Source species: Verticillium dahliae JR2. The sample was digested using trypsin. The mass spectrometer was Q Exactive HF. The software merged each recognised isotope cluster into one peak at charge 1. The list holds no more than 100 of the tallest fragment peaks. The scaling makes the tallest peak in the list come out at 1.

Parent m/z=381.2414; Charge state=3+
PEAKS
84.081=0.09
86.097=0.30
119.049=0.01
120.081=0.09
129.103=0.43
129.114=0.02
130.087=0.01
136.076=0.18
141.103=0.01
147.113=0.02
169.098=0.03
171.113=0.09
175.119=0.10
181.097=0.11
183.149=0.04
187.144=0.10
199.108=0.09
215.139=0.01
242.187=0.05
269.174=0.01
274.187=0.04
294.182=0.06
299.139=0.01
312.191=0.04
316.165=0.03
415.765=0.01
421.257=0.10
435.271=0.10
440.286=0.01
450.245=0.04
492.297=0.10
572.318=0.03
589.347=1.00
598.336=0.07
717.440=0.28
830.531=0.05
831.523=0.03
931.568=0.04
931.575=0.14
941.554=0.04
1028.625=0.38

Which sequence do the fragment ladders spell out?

Precursor m/z = 381.2414, charge = 3+, neutral mass = 1140.702 Da.

Reading from the C-terminal end, the y series starts at water plus a proton (19.018):
y1 175.119: +156.101 = R
y2 274.187: +99.068 = V
y3 421.257: +147.070 = F
y4 492.297: +71.040 = A
y5 589.347: +97.050 = P
y6 717.440: +128.093 = K
y7 830.531: +113.091 = L/I
y8 931.575: +101.044 = T
y9 1028.625: +97.050 = P
Beyond the last y ion, up to the whole peptide (MH+): 113.08 = L/I

Matched peptide: LPTLKPAFVR. Calculated mass: 1140.702 Da. These steps cannot tell L from I.

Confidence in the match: almost certain
Fragment matches: 175.119 y(1) | 274.187 y(2) | 421.257 y(3) | 492.297 y(4) | 589.347 y(5) | 717.440 y(6) | 830.531 y(7) | 415.765 y(7)(2+) | 931.575 y(8) | 1028.625 y(9) | 312.191 b(3) | 572.318 y(5)-17 | 294.182 b(3)-18 | 183.149 a(2) | 141.103 int(PA-28) | 169.098 int(PA) | 171.113 int(PT-28) | 181.097 int(PT-18) | 187.144 int(TL-28) | 199.108 int(PT) | 215.139 int(TL) | 242.187 int(LK) | 316.165 int(PAF) | 440.286 int(PTLK) | 84.081 immonium K-17 | 86.097 immonium L/I | 120.081 immonium F | 129.114 immonium R